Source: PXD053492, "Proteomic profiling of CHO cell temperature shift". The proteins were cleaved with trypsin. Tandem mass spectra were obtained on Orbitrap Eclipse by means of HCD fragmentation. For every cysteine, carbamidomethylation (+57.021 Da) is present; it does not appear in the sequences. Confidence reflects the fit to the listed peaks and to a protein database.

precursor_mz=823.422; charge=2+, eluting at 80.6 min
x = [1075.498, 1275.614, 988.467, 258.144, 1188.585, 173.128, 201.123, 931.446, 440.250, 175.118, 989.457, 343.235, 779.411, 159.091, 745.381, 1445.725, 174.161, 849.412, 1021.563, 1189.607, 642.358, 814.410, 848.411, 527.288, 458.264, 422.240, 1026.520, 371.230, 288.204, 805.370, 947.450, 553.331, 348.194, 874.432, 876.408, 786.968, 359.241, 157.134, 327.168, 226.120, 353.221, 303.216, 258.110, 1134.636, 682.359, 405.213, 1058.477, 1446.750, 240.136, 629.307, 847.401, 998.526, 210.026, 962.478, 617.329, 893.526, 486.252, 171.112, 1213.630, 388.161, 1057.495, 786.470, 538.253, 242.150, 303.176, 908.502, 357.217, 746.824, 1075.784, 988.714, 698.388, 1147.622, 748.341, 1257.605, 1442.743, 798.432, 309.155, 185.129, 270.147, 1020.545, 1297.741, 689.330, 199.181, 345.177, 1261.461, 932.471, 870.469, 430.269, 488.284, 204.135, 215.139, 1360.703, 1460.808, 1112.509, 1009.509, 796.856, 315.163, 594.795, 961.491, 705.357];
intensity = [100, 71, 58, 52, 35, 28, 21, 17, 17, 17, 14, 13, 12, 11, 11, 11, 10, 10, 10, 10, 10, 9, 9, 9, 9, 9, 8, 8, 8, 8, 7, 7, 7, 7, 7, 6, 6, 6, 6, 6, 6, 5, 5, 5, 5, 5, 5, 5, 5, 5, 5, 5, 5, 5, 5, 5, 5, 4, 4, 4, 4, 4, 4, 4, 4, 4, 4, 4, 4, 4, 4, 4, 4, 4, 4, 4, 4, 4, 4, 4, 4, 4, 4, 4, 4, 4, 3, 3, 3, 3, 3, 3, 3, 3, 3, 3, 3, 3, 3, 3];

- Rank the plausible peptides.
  {"SLGLSLSGGEQEEALR": "99%"}

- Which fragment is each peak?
  157.134 int(AL-28); 171.112 int(LG); 173.128 a2; 175.118 y1; 185.129 int(AL); 201.123 b2; 240.136 b3-18; 258.110 int(EQ); 258.144 b3; 288.204 y2; 315.163 int(LSGG); 343.235 a4; 345.177 int(SLSG); 353.221 b4-18; 359.241 y3; 371.230 b4; 440.250 b5-18; 458.264 b5; 488.284 y4; 538.253 y10^2+; 553.331 b6-18; 594.795 y11^2+; 617.329 y5; 629.307 y12-18^2+; 745.381 y6; 814.410 prec-18^2+; 874.432 y7; 931.446 y8; 988.467 y9; 1057.495 y10-18; 1058.477 y10-17; 1075.498 y10; 1188.585 y11; 1257.605 y12-18; 1275.614 y12; 1445.725 y14

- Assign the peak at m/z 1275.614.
  Assignment for m/z 1275.614: y12, i.e. the last 12 residues (SLSGGEQEEALR), charge 1+.

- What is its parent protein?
  N-acetyl-D-glucosamine kinase (Nagk, A0A8C2L9W5), residues 70 to 85.